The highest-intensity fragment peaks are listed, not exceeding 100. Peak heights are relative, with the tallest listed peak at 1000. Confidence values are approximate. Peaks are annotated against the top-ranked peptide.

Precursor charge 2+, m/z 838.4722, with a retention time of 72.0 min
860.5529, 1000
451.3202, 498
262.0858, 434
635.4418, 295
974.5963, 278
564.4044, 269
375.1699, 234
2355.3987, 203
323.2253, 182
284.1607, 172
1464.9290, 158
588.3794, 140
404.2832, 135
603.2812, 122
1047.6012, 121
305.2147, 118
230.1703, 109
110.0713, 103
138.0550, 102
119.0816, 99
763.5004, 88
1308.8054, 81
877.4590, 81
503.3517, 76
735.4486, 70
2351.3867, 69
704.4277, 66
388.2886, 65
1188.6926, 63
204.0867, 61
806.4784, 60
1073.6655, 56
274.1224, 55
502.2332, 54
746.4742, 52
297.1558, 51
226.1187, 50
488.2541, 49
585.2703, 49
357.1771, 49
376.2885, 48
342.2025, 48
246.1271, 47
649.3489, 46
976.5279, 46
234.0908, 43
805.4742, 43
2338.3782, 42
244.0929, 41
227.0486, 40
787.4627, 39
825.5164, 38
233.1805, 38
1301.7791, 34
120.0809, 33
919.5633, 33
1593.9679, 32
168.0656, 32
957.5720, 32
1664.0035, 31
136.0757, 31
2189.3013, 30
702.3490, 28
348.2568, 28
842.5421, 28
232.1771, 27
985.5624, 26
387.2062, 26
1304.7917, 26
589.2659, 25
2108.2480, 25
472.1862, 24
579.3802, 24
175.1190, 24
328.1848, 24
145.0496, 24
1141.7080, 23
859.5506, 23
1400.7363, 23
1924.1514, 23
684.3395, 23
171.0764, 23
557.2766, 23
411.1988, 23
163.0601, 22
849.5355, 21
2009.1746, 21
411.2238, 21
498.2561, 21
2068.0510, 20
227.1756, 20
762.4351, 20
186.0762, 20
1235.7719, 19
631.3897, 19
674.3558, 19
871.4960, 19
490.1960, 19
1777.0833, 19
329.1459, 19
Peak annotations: y5 (860.5529), y1 (451.3202), b2 (262.0858), y3 (635.4418), y6 (974.5963), y2 (564.4044), b3 (375.1699), b5 (603.2812), intact tag (305.2147), y4 (763.5004), y8 (1188.6926), y7 (1073.6655), internal C[+57.0215]I (274.1224), internal C[+57.0215]ILD (502.2332), y4-NH3 (746.4742), internal PQA (297.1558), internal PQ (226.1187), b4 (488.2541), b5-H2O (585.2703), internal ILD (342.2025), internal C[+57.0215]I-CO (246.1271), a2 (234.0908), y9 (1301.7791), y6-NH3 (957.5720), b6 (702.3490), internal C[+57.0215]IL (387.2062), internal LDV (328.1848), b6-H2O (684.3395), internal NPQA (411.1988), internal IL (227.1756), a6 (674.3558), internal DVN (329.1459)
Interpretation: TC[+57.0215]ILDVNPQALK[+304.2071]
Probability correct: 99%
PTMs: carbamidomethylation on C2 and a TMTpro tag on K12 | Formula: C67[13C]7H127N17[15N]2O22S | Calculated mass: 1674.9299 Da | Mass error: -0.1 ppm | Intensity explained: 54% | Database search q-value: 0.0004 | From protein: Protein associated with LIN7 2, MAGUK p55 family member (Pals2, B5DFE0) | Protein positions: 457-468 | Protein's organism: Rattus norvegicus

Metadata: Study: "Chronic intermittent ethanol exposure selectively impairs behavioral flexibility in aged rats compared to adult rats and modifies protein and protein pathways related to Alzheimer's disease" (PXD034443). The origin of the sample is Rattus norvegicus. Experimental condition: material: hippocampus; time: young adult (8 weeks old at start); tmt mix: ethanol gavage and water gavage rats; fraction: 23. The protein sample was treated with trypsin for digestion. The mass spectrometer was Q Exactive HF.